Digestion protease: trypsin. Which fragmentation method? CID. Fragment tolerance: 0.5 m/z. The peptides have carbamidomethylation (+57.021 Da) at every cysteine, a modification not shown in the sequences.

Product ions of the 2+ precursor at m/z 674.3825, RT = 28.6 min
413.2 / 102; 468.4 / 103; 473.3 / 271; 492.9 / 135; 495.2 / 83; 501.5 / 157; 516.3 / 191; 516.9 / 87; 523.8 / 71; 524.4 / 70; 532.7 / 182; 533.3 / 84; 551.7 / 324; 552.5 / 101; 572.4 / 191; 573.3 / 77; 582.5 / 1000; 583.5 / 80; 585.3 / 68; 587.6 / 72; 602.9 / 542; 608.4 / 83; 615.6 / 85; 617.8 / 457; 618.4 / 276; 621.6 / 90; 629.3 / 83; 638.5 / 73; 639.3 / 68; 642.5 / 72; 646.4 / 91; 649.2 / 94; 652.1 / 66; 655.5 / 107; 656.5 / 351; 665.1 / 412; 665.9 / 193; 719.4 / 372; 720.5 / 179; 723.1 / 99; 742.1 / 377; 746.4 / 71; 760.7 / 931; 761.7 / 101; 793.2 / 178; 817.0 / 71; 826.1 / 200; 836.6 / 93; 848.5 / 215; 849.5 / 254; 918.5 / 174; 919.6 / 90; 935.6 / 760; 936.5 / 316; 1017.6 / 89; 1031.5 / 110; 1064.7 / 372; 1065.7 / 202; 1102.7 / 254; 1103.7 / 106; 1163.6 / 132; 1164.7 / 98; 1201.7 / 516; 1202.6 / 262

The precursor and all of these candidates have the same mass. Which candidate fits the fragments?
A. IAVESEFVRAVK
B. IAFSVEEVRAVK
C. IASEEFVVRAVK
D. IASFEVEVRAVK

Candidate A.

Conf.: 99%
Fragment ions:
473.3	y4
572.4	y5
719.4	y6
848.5	y7
935.6	y8
468.4	y8²⁺
1064.7	y9
1163.6	y10
582.5	y10²⁺
617.8	y11²⁺
413.2	b4
629.3	b6
1031.5	b9
1102.7	b10
551.7	b10²⁺
1201.7	b11
918.5	y8-NH3
523.8	y9-H2O²⁺
665.1	precursor-H2O²⁺
720.5	y6 M+1
919.6	y8-NH3 M+1
936.5	y8 M+1
1065.7	y9 M+1
1103.7	b10 M+1
1164.7	y10 M+1
1202.6	b11 M+1